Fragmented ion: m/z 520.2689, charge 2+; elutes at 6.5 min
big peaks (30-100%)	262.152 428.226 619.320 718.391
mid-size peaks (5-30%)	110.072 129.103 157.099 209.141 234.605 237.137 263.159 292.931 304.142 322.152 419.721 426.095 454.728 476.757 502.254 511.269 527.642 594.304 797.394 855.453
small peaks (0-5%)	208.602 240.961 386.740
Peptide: SPHVNKDSR
Probability: 99%
Chemical formula: C42H70N16O15
Monoisotopic mass: 1038.5207 Da
Precursor error: +2.5 ppm
Bonds covered: 5 of 8
Residues whose order the peaks leave open: N5-D7, S8-R9
Explained peaks: 262.152 = y2 | 619.320 = y5 | 718.391 = y6 | 855.453 = y7 | 428.226 = y7++ | 476.757 = y8++ | 322.152 = b3 | 419.721 = y7-NH3++ | 304.142 = b3-H2O | 157.099 = a2 | 511.269 = p-H2O++ | 209.141 = internal HV-CO | 237.137 = internal HV | 110.072 = imm H

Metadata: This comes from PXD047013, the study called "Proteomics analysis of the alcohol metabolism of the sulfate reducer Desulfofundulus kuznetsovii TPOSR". Organism: Desulfofundulus sp. TPOSR. Sample conditions: strain: TPOSR (DSM 110707); genome: GCF_011393055.1; material: cells; treatment: lactate (20 mM) as electron donor; time: mid-exponential phase. Proteolysis was carried out with trypsin. Which instrument and fragmentation? Orbitrap Exploris 480 and HCD.